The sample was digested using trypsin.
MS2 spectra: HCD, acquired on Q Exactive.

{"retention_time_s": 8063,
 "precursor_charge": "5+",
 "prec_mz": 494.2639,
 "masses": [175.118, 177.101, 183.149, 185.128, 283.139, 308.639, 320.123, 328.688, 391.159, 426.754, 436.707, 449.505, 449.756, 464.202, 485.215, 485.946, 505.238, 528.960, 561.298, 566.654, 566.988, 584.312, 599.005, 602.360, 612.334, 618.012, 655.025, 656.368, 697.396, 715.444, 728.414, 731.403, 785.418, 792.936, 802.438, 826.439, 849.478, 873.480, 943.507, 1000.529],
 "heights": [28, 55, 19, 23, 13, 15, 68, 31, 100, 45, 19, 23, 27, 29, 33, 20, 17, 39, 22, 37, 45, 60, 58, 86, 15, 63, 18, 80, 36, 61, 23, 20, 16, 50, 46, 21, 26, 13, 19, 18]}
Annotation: 175.12 [y1+ +R]; 602.36 [y5+]; 715.44 [y6+ +I]; 426.75 [y7++ +H]; 728.41 [y12++]; 485.95 [y12+++]; 792.94 [y13++ +E]; 528.96 [y13+++]; 849.48 [y14++ +I]; 566.65 [y14+++]; 599.01 [y15+++ +P]; 618.01 [y16+++ +G]; 320.12 [b2+ +[+57.0215]-FD]; 391.16 [b3+ +A]; 177.10 [a1+]; 283.14 [int. PQG]; 566.99 [y14+++ isotope]
Top hit: [+57.0215]-FDAPQGPIEVRPNHHISQIVR
How sure: 65%
Runners-up: FD[+57.0215]APQGPIEVRPNHHISQIVR (5%)